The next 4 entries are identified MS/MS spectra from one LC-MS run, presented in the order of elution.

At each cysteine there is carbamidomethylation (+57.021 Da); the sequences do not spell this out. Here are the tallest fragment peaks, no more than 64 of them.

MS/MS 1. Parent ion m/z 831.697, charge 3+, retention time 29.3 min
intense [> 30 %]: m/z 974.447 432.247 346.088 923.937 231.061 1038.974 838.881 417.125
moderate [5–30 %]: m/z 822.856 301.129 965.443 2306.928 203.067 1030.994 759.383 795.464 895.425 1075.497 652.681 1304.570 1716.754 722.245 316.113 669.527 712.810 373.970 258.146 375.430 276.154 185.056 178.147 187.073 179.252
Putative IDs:
#1 DDDAETGLTDGEEKEEPKEEEK	fairly confident, 90%
Modified residues: none
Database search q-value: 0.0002
Fragment matches: y2 276.154, y6 759.383, y14++ 838.881, y15++ 895.425, y16++ 923.937, y17++ 974.447, y18++ 1038.974, b2 231.061, b3 346.088, b4 417.125, y2-H2O 258.146, y17-H2O++ 965.443, a2 203.067, int. DA 187.073, int. DAE 316.113

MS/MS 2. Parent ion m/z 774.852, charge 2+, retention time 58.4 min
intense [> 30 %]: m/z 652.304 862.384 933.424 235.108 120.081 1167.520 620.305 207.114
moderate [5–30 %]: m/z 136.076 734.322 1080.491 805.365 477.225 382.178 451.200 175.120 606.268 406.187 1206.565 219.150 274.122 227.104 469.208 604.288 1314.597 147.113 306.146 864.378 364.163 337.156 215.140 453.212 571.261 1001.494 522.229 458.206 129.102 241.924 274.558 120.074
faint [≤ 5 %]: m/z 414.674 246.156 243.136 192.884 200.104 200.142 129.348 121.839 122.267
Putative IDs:
#1 YAFSFAGAQEACAR	confident, 99%
Modified residues: only the fixed ones
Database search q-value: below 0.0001
Fragment matches: y1 175.120, y2 246.156, y3 406.187, y4 477.225, y5 606.268, y6 734.322, y7 805.365, y8 862.384, y9 933.424, y10 1080.491, y11 1167.520, y12 1314.597, b2 235.108, b3 382.178, b4 469.208, y9-H2O++ 458.206, b3-H2O 364.163, b4-H2O 451.200, a2 207.114, int. AQ 200.104, int. AFS 306.146, int. AFSF 453.212, imm F 120.081, imm Y 136.076

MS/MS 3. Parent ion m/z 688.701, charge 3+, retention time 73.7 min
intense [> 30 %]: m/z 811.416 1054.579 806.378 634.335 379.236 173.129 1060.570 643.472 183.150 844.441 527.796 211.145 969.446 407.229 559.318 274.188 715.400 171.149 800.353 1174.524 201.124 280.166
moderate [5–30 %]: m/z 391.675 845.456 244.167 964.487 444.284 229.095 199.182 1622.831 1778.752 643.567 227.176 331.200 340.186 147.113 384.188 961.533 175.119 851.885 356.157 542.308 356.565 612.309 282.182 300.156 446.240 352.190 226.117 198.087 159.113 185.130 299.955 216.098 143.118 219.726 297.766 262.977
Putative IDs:
#1 AAENGAQSAPLPLEGVDISPK	fairly confident, 90%
Modified residues: none
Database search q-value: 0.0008
Fragment matches: y1 147.113, y2 244.167, y3 331.200, y4 444.284, y5 559.318, y7 715.400, y8 844.441, y10 1054.579, y10++ 527.796, b9 800.353, int. APL 282.182, int. LEG 300.156, int. PLE 340.186, int. APLP 379.236, int. QSAP 384.188

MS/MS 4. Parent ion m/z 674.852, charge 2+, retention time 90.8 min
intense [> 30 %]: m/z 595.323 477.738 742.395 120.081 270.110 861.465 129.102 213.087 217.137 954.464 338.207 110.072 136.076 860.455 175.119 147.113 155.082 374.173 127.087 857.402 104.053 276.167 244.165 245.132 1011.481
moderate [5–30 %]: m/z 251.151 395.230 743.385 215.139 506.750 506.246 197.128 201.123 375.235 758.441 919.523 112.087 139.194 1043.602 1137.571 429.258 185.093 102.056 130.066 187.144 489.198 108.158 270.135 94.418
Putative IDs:
#1 [-17.0265]-QLLGPDFGYVTR	confident, 99%
Modified residues: cyclisation to pyroglutamate on the N-terminus
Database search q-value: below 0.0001
Fragment matches: y1 175.119, y2 276.167, y3 375.235, y5 595.323, y6 742.395, y7 857.402, y8 954.464, y8++ 477.738, y9 1011.481, y9++ 506.246, b3 338.207, b4 395.230, a2 197.128, int. GP-CO 127.087, int. GP 155.082, int. PD-CO 185.093, int. VT 201.123, int. PD 213.087, int. GPD 270.110, imm R-NH3 112.087, imm F 120.081, imm Y 136.076, y9++ iso1 506.750

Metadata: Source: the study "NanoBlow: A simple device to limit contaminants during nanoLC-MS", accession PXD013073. The sample was obtained from Mus musculus. The study tests a simple gas-curtain device (NanoBlow) that keeps contaminant ions out of the mass spectrometer inlet during nanoLC-MS. A mouse brain tryptic digest was injected repeatedly at two peptide loads to follow contaminant build-up and peptide identifications over many injections. Conditions of this sample: material: brain tryptic digest; dose: 100 ng peptide injected. The digest was prepared with trypsin. Acquired on Q Exactive with HCD.